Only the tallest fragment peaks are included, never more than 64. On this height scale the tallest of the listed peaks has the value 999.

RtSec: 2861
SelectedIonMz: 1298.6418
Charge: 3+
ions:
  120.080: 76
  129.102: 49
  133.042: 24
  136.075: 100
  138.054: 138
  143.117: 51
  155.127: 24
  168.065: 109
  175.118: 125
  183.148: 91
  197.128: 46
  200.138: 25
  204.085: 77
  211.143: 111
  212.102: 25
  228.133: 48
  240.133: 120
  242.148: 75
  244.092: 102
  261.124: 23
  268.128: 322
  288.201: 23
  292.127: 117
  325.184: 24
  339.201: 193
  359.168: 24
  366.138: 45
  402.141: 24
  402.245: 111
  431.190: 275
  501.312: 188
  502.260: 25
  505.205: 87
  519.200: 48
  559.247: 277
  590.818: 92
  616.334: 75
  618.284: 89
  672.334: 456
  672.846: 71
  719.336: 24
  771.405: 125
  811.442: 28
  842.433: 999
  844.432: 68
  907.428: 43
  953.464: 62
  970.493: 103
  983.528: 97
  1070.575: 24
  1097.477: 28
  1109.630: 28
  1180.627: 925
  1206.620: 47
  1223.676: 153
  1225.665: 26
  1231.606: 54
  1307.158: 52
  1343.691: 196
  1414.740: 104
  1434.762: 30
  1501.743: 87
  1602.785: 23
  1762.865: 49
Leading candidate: (+42.01)-QVYQIVKPLNPNFC(+57.02)FLQC(+57.02)TSAYPLQPEDVNLR
Estimated confidence: 0.90
Chemical formula: C176H269N45O51S2
Precursor error: -6.3 ppm
Explained intensity: 56%
Source protein: N-acetylneuraminate-9-phosphate synthase (NANS, Q9NR45)
Interpreted peaks:
y7 842.43
y10 1180.63
y11 1343.69
int. PLQ 339.20
y4 501.31
y1 175.12
int. YQ 292.13
int. PL 211.14
y3 402.25
y12 1414.74
y8 970.49
immonium Y 136.08
y10 2+ 590.82
int. PL-CO 183.15
y13 1501.74
immonium F 120.08
y5 616.33
a2 242.15
y8-NH3 953.46
b20-H2O 2+ 1231.61
int. LN 228.13
int. PNFC(+57.02) 519.20
int. NP 212.10
int. LN-CO 200.14
int. PLN 325.18
int. PNF 359.17
immonium C(cam) 133.04
y2 288.20
int. YP 261.12

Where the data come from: Sample origin: Homo sapiens. Recorded for this sample: material: primary proximal tubular epithelial cells; method: SILAC spike-in (heavy reference), Q Exactive. Fragmentation | HCD.